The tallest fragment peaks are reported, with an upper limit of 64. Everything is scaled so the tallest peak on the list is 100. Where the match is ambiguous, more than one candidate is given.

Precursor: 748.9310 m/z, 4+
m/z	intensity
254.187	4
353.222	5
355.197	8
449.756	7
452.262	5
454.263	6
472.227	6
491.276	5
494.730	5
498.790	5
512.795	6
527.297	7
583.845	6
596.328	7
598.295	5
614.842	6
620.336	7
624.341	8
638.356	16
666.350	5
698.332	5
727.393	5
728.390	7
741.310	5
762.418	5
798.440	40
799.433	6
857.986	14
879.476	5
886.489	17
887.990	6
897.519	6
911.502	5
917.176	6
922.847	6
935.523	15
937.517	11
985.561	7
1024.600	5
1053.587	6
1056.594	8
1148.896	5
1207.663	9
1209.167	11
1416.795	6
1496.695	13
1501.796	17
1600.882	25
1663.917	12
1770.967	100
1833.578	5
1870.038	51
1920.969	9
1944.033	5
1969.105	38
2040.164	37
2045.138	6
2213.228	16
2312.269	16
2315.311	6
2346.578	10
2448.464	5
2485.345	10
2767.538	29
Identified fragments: 1770.967 (y15+), 1870.038 (y16+), 1969.105 (y17+), 2040.164 (y18+), 1600.882 (y13+), 1501.796 (y12+), 935.523 (y16++), 2485.345 (y23+), 1207.663 (y22++), 596.328 (y5+), 922.847 (y26+++), 454.263 (int PAIAT), 614.842 (y10++), 1024.600 (b11+)
Best candidate: IIPAIATTTAAVVGLVC(cam)LELYKVVQGHR
Probability: 90%
Also possible: none in contention
Molecular formula: C136H230N36O37S; Theoretical neutral mass: 2991.6943 Da; Precursor mass error: +0.2 ppm; Explained intensity: 44%; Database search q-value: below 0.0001; Species: Homo sapiens; Precursor neutral mass: 2991.695 Da

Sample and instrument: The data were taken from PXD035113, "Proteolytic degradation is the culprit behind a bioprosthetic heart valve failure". The sample under study is from Homo sapiens. Proteolysis: trypsin. Instrument: maXis.